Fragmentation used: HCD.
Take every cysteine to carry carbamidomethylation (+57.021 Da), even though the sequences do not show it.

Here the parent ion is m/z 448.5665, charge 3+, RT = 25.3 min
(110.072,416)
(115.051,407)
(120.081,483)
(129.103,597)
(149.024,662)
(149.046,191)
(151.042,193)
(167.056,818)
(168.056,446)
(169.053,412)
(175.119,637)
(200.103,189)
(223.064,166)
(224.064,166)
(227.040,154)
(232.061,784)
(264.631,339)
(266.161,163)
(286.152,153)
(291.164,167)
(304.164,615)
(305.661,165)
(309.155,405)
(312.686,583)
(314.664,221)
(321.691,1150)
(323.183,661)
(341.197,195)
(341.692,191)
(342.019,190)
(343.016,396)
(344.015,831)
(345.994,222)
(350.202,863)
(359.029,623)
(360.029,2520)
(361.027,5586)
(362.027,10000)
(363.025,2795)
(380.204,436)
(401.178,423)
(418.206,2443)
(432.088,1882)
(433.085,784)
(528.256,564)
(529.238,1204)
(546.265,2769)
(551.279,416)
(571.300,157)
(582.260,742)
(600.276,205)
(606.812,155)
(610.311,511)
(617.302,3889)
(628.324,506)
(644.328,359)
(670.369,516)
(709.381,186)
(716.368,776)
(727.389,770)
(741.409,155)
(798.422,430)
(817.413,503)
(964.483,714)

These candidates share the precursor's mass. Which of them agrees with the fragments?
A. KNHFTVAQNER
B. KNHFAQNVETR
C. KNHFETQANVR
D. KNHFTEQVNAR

A. Matched b and y ions: 15 for A, 5 for B, 5 for C and 8 for D.

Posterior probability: 99%
Matched peaks:
110.072	imm H
120.081	imm F
175.119	y1
264.631	y4-H2O 2+
286.152	y2-H2O
304.164	y2
305.661	b5-H2O 2+
309.155	y5 2+
314.664	b5 2+
380.204	b3
401.178	y3-NH3
418.206	y3
528.256	y4-H2O
529.238	y4-NH3
546.265	y4
551.279	y9 2+
600.276	y5-NH3
610.311	b5-H2O
617.302	y5
628.324	b5
709.381	b6-H2O
716.368	y6
727.389	b6
798.422	b7
817.413	y7
964.483	y8